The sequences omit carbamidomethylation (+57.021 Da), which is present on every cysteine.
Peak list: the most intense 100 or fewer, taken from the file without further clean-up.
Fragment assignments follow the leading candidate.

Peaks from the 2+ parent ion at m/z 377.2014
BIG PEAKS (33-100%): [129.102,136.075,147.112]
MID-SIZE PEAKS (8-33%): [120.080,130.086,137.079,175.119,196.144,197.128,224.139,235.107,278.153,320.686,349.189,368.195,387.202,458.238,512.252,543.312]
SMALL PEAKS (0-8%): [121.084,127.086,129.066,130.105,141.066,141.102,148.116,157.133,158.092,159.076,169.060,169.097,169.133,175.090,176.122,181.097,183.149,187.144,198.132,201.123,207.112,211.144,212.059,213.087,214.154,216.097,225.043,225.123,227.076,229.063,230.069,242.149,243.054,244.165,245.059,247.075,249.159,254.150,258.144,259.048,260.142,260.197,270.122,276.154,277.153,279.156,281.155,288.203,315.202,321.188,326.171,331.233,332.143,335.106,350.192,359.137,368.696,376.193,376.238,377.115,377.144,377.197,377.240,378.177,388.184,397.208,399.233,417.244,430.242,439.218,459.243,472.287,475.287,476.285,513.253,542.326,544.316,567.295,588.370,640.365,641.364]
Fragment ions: immonium F = 120.080, immonium F isotope = 121.084, b2 = 129.066, y1-H2O = 129.102, y1-NH3 = 130.086, y1-H2O isotope = 130.105, y1 = 147.112, y1 isotope = 148.116, y2-NH3 = 201.123, a3 = 214.154, b3-H2O = 224.139, b3 = 242.149, parent-H2O++ = 368.195, parent-H2O++ isotope = 368.696, y4 = 512.252, y4 isotope = 513.253
Peptide: GALM[+15.9949]FAK (prob. 0.60)

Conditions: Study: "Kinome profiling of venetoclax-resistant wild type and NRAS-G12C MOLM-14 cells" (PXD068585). This one is from Homo sapiens. Conditions of this sample: strain: MOLM-14; material: cells; genotype: NRAS G12C; extract: multiplexed kinase inhibitor bead enrichment. The proteins underwent trypsin digestion. Instrument: Q Exactive HF; fragmentation: HCD.